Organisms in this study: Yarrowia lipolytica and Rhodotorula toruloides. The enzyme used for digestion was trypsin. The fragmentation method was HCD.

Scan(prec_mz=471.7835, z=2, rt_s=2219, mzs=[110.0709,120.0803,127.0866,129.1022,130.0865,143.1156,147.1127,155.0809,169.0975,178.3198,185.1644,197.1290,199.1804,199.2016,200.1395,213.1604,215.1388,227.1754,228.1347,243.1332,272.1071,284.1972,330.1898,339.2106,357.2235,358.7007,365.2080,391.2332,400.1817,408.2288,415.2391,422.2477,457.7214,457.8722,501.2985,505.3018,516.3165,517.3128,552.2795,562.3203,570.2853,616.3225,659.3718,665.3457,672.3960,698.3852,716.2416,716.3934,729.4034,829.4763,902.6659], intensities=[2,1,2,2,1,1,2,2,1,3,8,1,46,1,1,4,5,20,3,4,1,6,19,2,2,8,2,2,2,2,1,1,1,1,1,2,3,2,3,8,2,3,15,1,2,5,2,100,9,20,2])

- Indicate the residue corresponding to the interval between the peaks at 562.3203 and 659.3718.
  With a residue mass of 97.0528, proline (P) matches the gap of 97.0515.

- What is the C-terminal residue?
  Lysine, symbol K.

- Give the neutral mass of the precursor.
  Taking the proton mass 1.00728 off the m/z and then multiplying by 2 gives 941.552 Da.

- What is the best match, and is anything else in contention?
  ILGPGGSTLK
Confidence: 99%

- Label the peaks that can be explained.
  - 127.09: int(GP-CO)
- 129.10: y1-H2O
- 130.09: y1-NH3
- 147.11: y1
- 155.08: int(GP)
- 197.13: int(TL-H2O)
- 199.18: a2
- 215.14: int(TL)
- 227.18: b2
- 284.20: b3
- 330.19: y7^2+
- 358.70: y8^2+
- 400.18: int(PGGST)
- 415.24: y9^2+
- 505.30: y5
- 562.32: y6
- 659.37: y7
- 698.39: y8-H2O
- 716.39: y8
- 829.48: y9

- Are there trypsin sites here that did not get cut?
  None were missed.